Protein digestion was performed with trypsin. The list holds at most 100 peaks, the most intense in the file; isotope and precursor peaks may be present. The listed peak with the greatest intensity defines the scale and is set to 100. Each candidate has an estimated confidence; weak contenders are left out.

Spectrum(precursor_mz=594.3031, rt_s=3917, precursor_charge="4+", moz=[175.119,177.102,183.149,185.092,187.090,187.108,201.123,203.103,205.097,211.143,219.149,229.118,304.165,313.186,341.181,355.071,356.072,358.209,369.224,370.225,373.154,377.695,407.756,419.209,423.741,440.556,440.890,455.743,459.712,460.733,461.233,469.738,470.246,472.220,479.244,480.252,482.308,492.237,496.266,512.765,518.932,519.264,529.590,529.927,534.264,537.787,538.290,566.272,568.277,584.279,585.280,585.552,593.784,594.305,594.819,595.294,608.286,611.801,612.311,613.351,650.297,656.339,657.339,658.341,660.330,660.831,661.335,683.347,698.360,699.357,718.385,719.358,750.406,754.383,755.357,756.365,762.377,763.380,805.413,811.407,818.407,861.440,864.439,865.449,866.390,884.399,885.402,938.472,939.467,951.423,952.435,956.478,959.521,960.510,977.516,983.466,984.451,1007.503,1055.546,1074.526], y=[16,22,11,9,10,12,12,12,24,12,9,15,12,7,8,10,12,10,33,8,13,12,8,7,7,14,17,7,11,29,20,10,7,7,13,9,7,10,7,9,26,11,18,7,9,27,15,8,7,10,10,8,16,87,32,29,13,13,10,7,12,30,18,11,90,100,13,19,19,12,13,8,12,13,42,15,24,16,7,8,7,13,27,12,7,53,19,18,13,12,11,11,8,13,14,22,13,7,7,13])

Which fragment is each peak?
ion	m/z
y1 +R	175.119
y3 +PP	369.224
y4 +L	482.308
y5 +M	613.351
y6 +H	750.406
y9 +DAA	1007.503
y11(2+) +SQ	611.801
y12(2+) +P	660.330
y12(3+)	440.556
b5	584.279
b6 +V	683.347
b7 +A	754.383
b7(2+)	377.695
b9 +TT	956.478
b10 +V	1055.546
b5-H2O	566.272
b8-H2O(2+)	419.209
b9-H2O	938.472
b9-H2O(2+)	469.738
p(4+)	594.305
int. HMLP	479.244
y3 13C	370.225
y12(3+) 13C	440.890
y12(2+) 13C	660.831
y12(2+) 13C2	661.335

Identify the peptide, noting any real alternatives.
* NREPSVATTVPSQDAAHMLPPR, 99%